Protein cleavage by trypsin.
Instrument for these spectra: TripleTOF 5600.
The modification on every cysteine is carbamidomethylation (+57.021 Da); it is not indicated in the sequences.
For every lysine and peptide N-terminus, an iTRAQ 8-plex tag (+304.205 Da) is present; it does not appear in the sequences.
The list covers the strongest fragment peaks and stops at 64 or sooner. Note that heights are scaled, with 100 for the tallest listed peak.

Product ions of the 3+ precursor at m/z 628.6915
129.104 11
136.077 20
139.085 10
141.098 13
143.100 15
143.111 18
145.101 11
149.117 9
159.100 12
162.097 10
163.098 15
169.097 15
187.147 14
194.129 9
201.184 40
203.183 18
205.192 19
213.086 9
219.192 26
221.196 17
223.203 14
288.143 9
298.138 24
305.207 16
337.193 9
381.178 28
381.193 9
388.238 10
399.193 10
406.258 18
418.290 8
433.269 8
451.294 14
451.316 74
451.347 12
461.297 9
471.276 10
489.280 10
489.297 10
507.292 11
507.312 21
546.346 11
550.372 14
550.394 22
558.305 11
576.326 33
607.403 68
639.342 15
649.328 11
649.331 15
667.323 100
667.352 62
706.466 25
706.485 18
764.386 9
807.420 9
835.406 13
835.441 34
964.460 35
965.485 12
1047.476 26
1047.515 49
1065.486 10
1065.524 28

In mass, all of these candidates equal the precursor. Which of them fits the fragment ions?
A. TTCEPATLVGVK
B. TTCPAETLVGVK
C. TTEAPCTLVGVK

Answer: B (TTCPAETLVGVK).

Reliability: very high, 99%
Annotation: 298.138 int(PAE), 406.258 b1, 451.316 y1, 489.297 b2-H2O, 507.312 b2, 550.394 y2, 607.403 y3, 639.342 a3, 649.328 b3-H2O, 706.485 y4, 764.386 b4, 835.441 b5, 964.460 b6, 1047.515 b7-H2O, 1065.524 b7